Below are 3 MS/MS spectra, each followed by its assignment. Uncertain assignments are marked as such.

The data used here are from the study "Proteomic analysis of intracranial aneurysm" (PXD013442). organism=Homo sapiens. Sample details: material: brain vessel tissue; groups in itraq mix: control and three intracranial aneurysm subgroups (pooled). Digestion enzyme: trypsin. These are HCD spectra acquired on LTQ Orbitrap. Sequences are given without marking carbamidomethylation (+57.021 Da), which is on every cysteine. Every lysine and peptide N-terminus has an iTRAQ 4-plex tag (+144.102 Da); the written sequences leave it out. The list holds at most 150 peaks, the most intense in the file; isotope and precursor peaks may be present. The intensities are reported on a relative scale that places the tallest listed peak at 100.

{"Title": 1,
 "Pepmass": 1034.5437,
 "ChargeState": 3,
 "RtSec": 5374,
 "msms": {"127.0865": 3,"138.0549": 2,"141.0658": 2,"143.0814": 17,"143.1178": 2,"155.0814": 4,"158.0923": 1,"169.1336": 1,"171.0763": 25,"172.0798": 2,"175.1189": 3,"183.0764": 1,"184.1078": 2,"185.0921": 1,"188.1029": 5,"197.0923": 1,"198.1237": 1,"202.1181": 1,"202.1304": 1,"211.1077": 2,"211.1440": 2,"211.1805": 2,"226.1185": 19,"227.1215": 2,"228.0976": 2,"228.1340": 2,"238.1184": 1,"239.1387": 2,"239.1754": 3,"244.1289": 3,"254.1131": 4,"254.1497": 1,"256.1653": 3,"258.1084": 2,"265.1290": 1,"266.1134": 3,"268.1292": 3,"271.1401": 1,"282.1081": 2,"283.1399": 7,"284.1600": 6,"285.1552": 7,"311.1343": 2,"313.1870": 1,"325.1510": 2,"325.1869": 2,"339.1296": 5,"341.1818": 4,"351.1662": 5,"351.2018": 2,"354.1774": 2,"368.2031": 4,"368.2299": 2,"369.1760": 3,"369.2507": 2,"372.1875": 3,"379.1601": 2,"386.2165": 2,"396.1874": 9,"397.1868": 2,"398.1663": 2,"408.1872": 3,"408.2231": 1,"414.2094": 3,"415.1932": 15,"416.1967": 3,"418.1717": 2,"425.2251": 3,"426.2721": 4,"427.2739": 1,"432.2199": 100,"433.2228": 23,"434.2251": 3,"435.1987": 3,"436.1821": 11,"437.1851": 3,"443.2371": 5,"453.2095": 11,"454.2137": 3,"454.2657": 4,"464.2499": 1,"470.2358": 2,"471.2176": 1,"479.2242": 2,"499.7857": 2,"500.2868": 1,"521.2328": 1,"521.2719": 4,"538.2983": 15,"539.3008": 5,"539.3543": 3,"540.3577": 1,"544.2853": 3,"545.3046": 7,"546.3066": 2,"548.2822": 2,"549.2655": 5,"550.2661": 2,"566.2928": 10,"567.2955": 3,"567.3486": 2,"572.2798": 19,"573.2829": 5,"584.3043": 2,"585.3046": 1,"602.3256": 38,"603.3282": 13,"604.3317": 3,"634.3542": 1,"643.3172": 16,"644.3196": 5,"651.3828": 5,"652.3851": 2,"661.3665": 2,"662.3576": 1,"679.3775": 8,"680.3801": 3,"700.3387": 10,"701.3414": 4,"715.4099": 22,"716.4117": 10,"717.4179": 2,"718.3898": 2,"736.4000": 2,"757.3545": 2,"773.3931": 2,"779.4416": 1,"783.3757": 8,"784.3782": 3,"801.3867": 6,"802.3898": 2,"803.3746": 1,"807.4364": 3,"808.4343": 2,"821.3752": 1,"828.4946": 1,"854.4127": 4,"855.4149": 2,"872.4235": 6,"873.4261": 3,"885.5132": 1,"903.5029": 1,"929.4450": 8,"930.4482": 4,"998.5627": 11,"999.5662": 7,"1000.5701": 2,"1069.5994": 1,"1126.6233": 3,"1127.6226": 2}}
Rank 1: GPSGEAGTAGPP[Oxidation]GTP[Oxidation]GPQGLLGAP[Oxidation]GILGLP[Oxidation]GSR (confidence 0.30)
What each peak is: 175.1189 y1 | 432.2199 y4 | 545.3046 y5 | 602.3256 y6 | 715.4099 y7 | 828.4946 y8 | 885.5132 y9 | 998.5627 y10 | 499.7857 y10^2 | 1069.5994 y11 | 1126.6233 y12 | 202.1304 b1 | 386.2165 b3 | 443.2371 b4 | 572.2798 b5 | 643.3172 b6 | 700.3387 b7 | 801.3867 b8 | 872.4235 b9 | 929.4450 b10 | 158.0923 y1-17 | 414.2094 y4-18 | 415.1932 y4-17 | 368.2031 b3-18 | 425.2251 b4-18 | 783.3757 b8-18 | 854.4127 b9-18 | 544.2853 a5 | 773.3931 a8 | 127.0865 int. GP-28 | 143.0814 int. P[Oxidation]G-28 | 155.0814 int. GP | 171.0763 int. P[Oxidation]G | 185.0921 int. PS | 198.1237 int. PQ-28 | 211.1077 int. PP[Oxidation] | 226.1185 int. PQ | 258.1084 int. GEA | 268.1292 int. GPP[Oxidation] | 283.1399 int. GPQ | 284.1600 int. P[Oxidation]GI | 325.1510 int. GPP[Oxidation]G | 341.1818 int. GLP[Oxidation]G | 369.1760 int. PP[Oxidation]GT | 396.1874 int. P[Oxidation]GPQ | 453.2095 int. P[Oxidation]GPQG | 454.2657 int. P[Oxidation]GILG | 566.2928 int. P[Oxidation]GPQGL | 567.3486 int. P[Oxidation]GILGL | 172.0798 int. P[Oxidation]G isotope | 227.1215 int. PQ isotope | 397.1868 int. P[Oxidation]GPQ isotope | 416.1967 y4-17 isotope | 433.2228 y4 isotope | 434.2251 y4 2nd isotope | 454.2137 int. P[Oxidation]GPQG isotope | 500.2868 y10^2 isotope | 546.3066 y5 isotope | 567.2955 int. P[Oxidation]GPQGL isotope | 573.2829 b5 isotope | 603.3282 y6 isotope | 604.3317 y6 2nd isotope | 644.3196 b6 isotope | 701.3414 b7 isotope | 716.4117 y7 isotope | 717.4179 y7 2nd isotope | 784.3782 b8-18 isotope | 802.3898 b8 isotope | 855.4149 b9-18 isotope | 873.4261 b9 isotope | 930.4482 b10 isotope | 999.5662 y10 isotope | 1000.5701 y10 2nd isotope | 1127.6226 y12 isotope

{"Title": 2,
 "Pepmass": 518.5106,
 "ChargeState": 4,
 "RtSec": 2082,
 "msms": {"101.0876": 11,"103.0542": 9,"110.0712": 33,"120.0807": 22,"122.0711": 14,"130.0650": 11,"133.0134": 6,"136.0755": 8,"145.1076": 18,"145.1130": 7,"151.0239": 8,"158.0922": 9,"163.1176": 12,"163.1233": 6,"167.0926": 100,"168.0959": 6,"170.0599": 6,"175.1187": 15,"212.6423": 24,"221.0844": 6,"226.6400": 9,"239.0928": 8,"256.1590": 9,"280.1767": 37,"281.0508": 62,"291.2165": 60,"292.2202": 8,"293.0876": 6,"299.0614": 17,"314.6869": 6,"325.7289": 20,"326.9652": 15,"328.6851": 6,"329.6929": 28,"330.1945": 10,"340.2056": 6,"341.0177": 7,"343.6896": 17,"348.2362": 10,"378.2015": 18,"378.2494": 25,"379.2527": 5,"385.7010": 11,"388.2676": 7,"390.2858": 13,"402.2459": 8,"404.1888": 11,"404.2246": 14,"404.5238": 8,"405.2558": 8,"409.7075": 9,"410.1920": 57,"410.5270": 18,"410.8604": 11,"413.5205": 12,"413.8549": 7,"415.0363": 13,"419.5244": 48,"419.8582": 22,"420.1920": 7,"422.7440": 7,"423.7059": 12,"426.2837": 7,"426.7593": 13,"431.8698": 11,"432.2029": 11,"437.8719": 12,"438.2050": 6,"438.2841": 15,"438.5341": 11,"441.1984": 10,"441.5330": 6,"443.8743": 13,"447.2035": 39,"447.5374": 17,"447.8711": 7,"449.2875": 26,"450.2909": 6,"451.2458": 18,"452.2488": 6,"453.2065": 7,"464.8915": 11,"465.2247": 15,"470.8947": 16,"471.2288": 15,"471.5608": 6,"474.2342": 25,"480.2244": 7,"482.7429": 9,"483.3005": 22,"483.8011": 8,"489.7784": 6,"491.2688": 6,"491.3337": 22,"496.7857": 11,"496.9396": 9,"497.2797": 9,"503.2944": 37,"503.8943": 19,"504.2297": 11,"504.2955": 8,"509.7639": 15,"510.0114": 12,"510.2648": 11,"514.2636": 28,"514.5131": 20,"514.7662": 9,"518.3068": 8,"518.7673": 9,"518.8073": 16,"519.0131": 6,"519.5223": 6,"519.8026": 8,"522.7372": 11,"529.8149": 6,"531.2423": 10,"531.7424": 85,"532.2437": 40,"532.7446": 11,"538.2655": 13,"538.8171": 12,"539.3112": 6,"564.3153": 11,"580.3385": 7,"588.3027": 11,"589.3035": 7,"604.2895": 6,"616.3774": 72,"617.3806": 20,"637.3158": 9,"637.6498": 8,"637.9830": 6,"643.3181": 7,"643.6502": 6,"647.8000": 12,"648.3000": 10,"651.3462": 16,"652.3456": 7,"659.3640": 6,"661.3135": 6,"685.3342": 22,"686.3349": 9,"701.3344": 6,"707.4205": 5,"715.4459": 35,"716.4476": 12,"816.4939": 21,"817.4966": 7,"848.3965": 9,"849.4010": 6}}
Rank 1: YTEFYHVPTHSDASK isolated at M+1 (confidence 0.95)
Intensity explained: 15%; Cleavages seen: 8 of 14
What each peak is: 291.2165 y1 | 378.2494 y2 | 449.2875 y3 | 564.3153 y4 | 651.3462 y5 | 538.2655 b3 | 685.3342 b4 | 848.3965 b5 | 385.7010 y6-18^2 | 280.1767 a1 | 110.0712 Imm-H | 120.0807 Imm-F | 136.0755 Imm-Y | 292.2202 y1 isotope | 379.2527 y2 isotope | 450.2909 y3 isotope | 652.3456 y5 isotope | 686.3349 b4 isotope | 849.4010 b5 isotope

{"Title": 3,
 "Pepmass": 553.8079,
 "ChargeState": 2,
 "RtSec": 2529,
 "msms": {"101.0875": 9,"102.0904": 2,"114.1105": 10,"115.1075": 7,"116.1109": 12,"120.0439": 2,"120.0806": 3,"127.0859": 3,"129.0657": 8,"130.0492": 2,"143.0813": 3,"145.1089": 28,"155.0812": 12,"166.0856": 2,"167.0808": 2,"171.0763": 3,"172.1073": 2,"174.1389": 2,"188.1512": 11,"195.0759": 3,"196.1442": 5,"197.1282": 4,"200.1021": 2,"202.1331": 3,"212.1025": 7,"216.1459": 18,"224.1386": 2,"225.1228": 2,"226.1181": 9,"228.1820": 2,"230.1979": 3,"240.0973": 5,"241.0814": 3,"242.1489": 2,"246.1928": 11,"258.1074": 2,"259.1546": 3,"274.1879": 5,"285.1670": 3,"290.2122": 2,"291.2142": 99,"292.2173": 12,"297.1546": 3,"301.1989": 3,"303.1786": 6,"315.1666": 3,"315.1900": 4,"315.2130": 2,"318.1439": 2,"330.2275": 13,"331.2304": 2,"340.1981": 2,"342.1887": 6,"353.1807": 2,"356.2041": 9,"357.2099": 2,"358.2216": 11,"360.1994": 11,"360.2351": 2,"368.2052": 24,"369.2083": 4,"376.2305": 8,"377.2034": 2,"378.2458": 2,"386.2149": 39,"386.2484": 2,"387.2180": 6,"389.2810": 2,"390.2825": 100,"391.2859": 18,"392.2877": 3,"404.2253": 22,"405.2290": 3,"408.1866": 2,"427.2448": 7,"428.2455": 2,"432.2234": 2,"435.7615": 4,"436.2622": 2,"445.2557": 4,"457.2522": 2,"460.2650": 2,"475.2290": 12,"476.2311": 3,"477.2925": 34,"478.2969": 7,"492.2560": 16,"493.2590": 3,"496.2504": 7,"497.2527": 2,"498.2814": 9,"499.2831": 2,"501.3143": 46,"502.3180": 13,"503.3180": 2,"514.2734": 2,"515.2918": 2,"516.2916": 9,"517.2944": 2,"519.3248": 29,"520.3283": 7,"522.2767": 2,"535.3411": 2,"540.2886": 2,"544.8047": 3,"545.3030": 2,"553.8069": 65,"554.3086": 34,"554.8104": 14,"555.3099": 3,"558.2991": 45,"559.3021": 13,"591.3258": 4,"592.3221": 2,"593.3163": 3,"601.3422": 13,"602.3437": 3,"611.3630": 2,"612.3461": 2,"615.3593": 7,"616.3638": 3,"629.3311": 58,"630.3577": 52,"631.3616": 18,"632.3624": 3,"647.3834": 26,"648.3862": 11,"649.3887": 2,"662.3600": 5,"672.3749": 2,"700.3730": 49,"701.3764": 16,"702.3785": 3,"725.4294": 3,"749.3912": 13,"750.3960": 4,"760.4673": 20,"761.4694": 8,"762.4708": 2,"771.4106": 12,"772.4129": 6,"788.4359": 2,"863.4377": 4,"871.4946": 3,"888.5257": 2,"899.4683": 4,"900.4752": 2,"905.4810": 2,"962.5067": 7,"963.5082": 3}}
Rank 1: GGVSAVP[Oxidation]GFR (confidence 0.35)
What each peak is: 492.2560 y4 | 591.3258 y5 | 662.3600 y6 | 749.3912 y7 | 905.4810 y9 | 202.1331 b1 | 259.1546 b2 | 358.2216 b3 | 445.2557 b4 | 516.2916 b5 | 615.3593 b6 | 475.2290 y4-17 | 427.2448 b4-18 | 498.2814 b5-18 | 174.1389 a1 | 330.2275 a3 | 544.8047 precursor-18^2 | 553.8069 precursor^2 | 120.0806 Imm-F | 145.1089 cleaved tag | 114.1105 reporter ion | 115.1075 reporter ion | 116.1109 reporter ion | 331.2304 a3 isotope | 428.2455 b4-18 isotope | 476.2311 y4-17 isotope | 493.2590 y4 isotope | 499.2831 b5-18 isotope | 517.2944 b5 isotope | 545.3030 precursor-18^2 isotope | 554.3086 precursor^2 isotope | 554.8104 precursor^2 2nd isotope | 555.3099 precursor^2 3rd isotope | 616.3638 b6 isotope | 750.3960 y7 isotope